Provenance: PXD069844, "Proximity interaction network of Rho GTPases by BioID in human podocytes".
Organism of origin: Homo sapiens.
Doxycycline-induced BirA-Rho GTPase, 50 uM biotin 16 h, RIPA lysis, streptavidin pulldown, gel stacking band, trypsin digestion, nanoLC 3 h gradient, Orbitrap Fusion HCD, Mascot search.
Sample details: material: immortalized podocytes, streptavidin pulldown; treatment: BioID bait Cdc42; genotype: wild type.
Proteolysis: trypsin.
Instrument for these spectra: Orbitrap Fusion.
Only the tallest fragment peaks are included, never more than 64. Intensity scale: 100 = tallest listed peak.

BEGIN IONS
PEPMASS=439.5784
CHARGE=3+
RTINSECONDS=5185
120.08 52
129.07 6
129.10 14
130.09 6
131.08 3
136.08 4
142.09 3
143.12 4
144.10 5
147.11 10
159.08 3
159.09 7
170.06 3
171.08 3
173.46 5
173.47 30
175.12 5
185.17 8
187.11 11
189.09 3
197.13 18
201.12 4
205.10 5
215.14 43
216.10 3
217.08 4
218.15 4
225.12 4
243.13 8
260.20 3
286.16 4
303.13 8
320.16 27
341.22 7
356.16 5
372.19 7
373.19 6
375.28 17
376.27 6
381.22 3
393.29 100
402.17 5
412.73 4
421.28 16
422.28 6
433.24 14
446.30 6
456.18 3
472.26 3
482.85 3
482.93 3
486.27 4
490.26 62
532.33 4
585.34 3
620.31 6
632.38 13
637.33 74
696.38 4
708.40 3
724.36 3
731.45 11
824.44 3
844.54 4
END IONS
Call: ASENAIVWK(cm)IK
Confidence: moderate
Alternative assignments: none in contention
Precursor neutral mass: 1315.713 Da
Fragment assignments:
| m/z | ion |
|---|---|
| 147.11 | y1 |
| 260.20 | y2 |
| 446.30 | y3 |
| 632.38 | y4 |
| 731.45 | y5 |
| 844.54 | y6 |
| 159.08 | b2 |
| 402.17 | b4 |
| 129.10 | y1-H2O |
| 130.09 | y1-NH3 |
| 215.14 | y3-NH3++ |
| 456.18 | b5-NH3 |
| 131.08 | a2 |
| 159.09 | imm. W |